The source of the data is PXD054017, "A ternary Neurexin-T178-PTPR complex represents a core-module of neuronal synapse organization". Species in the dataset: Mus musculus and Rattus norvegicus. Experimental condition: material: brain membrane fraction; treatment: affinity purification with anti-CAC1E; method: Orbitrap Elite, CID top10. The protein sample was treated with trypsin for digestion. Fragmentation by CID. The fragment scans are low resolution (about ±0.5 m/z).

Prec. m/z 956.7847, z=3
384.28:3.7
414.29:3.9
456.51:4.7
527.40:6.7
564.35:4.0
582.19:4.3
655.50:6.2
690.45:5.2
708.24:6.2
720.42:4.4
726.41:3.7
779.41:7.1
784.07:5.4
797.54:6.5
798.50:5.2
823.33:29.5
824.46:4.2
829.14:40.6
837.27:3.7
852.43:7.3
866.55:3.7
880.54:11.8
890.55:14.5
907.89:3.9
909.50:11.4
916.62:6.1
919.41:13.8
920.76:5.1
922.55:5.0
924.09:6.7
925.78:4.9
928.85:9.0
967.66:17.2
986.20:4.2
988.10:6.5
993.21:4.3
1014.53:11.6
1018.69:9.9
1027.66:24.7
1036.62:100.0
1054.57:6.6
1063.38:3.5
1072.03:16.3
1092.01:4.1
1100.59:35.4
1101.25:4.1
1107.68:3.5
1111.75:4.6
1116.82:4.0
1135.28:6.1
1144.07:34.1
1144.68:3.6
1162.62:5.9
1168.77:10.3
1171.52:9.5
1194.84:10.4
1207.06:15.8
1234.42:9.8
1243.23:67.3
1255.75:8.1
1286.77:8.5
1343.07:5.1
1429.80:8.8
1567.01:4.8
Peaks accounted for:
m/z 1036.62: y22^2
m/z 1243.23: y27^2
m/z 829.14: y27^3
m/z 1100.59: y24^2
m/z 1144.07: y25^2
m/z 1027.66: y22-H2O^2
m/z 967.66: y10
m/z 1072.03: b25^2 or y23^2
m/z 1207.06: b28^2
m/z 890.55: y29^3
m/z 880.54: y9
m/z 1014.53: b24-H2O^2
m/z 909.50: y30^3
m/z 1194.84: y26^2
m/z 1168.77: y13
m/z 1234.42: y27-H2O^2
m/z 1171.52: b27^2
m/z 928.85: y31^3
m/z 1429.80: y16
m/z 1286.77: y28^2
m/z 1255.75: y14
m/z 779.41: b10-H2O
m/z 527.40: y5
m/z 1054.57: y11
m/z 797.54: b10
m/z 988.10: y21^2
m/z 655.50: y6
m/z 1135.28: y25-H2O^2
m/z 1162.62: b27-H2O^2
m/z 784.07: y17^2
m/z 456.51: y4
m/z 1111.75: y12
m/z 720.42: b16^2
m/z 564.35: b7-H2O
m/z 907.89: b21^2
m/z 726.41: b9
m/z 384.28: b5
m/z 1107.68: b26^2
Sequence: [Formyl]-GGGPSPTSGAPSPSHHSSSGGSSGPAQAPALR
Conf.: low, 55%
Not ruled out: GGGPS[Formyl]PTSGAPSPSHHSSSGGSSGPAQAPALR, very low, 15%; another sequence or form, very low, 30%
The fragments leave the site open.